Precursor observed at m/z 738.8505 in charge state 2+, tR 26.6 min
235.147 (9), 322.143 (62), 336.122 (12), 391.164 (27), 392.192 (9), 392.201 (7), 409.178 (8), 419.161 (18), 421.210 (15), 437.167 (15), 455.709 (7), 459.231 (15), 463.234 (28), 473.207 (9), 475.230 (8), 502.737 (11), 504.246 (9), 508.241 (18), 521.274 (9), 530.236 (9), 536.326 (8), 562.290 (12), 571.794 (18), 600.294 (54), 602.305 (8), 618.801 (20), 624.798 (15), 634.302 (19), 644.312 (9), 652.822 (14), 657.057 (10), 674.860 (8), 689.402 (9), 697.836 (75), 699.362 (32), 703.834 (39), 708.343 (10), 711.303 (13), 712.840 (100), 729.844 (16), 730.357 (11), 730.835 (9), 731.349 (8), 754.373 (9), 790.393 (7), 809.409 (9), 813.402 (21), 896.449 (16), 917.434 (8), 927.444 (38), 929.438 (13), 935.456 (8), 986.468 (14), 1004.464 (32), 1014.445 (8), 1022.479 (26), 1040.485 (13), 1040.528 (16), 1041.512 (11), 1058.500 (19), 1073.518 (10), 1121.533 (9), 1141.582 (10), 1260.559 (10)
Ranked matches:
* GDYTLNNVHAC(+71.04)AK (confidence 99%)
Elemental formula: C62H97N19O21S | Calculated mass: 1475.6827 Da | Precursor mass error: +2.5 ppm | Explained intensity: 28% | Backbone bonds with an ion: 9 of 12 | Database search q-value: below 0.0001 | Protein: Complement component C8 beta chain (C8B, P07358)
Explained peaks:
b3	336.122
y3	392.192
b4-H2O	419.161
b4	437.167
y8-NH3^2	455.709
y4	463.234
y10-H2O^2	562.290
y5	600.294
y11-NH3^2	644.312
y11^2	652.822
y6	699.362
parent-H2O^2	729.844
y7	813.402
y8	927.444
y9	1040.528
y10	1141.582

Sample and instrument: Species sampled: Homo sapiens. The digesting enzyme was trypsin. The instrument used was timsTOF Pro.